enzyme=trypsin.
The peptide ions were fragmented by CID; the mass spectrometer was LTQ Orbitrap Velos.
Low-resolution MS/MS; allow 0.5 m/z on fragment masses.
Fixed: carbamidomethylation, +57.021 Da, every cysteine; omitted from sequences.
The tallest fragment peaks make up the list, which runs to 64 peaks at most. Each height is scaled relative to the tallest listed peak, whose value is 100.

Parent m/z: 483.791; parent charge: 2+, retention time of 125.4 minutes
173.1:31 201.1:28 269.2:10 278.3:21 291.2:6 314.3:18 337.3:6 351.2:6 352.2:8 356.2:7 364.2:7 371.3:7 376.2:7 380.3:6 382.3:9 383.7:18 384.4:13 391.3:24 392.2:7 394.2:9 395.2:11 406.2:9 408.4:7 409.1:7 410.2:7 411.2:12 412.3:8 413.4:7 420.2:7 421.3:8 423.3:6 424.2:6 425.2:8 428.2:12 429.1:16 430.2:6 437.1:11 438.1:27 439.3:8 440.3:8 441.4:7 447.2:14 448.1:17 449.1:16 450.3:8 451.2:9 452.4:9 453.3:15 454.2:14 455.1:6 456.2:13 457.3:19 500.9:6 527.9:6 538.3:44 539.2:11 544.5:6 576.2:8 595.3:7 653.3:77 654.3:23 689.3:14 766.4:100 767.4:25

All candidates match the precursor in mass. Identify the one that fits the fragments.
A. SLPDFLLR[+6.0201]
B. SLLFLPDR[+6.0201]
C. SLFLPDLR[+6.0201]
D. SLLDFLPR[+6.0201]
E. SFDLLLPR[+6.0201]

Result: D, SLLDFLPR[+6.0201].

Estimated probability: 99%
Labelled peaks: a2 173.1, b2 201.1, y2 278.3, y6^2 383.7, y3 391.3, y3 iso1 392.2, b4-H2O 411.2, b4 429.1, b4 iso1 430.2, y4 538.3, y4 iso1 539.2, b5 576.2, y5 653.3, y5 iso1 654.3, b6 689.3, y6 766.4, y6 iso1 767.4